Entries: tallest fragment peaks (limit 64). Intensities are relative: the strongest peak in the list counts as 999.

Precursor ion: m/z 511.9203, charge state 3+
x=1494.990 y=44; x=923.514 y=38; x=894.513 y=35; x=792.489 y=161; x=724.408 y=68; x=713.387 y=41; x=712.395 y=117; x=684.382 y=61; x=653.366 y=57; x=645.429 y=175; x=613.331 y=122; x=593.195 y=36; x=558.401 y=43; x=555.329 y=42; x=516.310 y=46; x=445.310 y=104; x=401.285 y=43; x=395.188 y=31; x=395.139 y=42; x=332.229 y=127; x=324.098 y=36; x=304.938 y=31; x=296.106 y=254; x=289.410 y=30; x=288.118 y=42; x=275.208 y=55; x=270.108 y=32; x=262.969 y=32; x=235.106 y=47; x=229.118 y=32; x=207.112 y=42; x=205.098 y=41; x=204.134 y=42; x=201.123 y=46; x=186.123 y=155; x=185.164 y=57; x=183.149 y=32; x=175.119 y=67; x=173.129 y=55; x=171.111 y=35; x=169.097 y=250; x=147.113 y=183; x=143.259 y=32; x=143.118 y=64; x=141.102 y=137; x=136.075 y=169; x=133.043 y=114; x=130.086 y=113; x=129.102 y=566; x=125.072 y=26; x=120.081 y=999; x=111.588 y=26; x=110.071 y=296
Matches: {"C[+57.0215]YADTMFSLLGKK": "confident"}
Chemical formula: C68H108N16O20S2; Theoretical neutral mass: 1532.7367 Da; Precursor mass error: +1.5 ppm; Share of listed intensity explained: 66%; Cleavages seen: 9 of 12; Taxon: Homo sapiens; Precursor neutral mass: 1532.739 Da
Identified fragments: {"imm. F": 120.081, "y1-H2O": 129.102, "y1-NH3": 130.086, "a1": 133.043, "imm. Y": 136.075, "int LG-CO": 143.118, "y1": 147.113, "int LG": 171.111, "int SL-CO": 173.129, "int GK": 186.123, "int SL": 201.123, "int YA-CO": 207.112, "int YA": 235.106, "int ADT-H2O": 270.108, "y2": 275.208, "int ADT": 288.118, "a2": 296.106, "b2": 324.098, "y3": 332.229, "b3": 395.139, "y4": 445.310, "y5": 558.401, "b5-H2O": 593.195, "y6": 645.429, "y7": 792.489}

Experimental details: Origin (species): Homo sapiens. Conditions of this sample: material: cultured cells; fraction: HILIC fraction 9. Proteins were subjected to digestion with trypsin. Fragmentation by HCD.